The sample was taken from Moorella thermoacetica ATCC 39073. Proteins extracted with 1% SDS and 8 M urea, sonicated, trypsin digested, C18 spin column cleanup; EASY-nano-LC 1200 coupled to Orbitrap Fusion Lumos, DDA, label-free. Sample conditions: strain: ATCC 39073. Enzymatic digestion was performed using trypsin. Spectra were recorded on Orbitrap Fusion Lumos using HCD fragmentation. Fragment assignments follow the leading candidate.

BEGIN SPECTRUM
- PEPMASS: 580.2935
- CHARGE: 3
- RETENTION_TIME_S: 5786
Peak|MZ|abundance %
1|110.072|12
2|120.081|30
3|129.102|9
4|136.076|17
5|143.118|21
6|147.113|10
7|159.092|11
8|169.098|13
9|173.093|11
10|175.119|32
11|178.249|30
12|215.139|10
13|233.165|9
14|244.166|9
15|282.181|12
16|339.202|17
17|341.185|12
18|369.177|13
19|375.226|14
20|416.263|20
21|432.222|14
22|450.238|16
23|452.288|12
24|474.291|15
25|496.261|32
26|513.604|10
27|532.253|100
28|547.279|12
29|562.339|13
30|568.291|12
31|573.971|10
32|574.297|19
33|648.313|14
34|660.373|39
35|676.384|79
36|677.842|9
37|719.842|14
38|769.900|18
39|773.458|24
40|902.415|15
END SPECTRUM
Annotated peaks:
y1 175.119
y4 416.263
y6 676.384
y12^2+ 677.842
y14^2+ 769.900
y14^3+ 513.604
a2 173.093
precursor-H2O^3+ 574.297
imm. Y 136.076
Likeliest peptide: AEALLILEGDPYVAAR, carrying a calcium ion in place of two protons (+37.947 Da) at an undetermined site - weak, 40%; or something unlisted - weak, 60%
Measured neutral mass: 1737.859 Da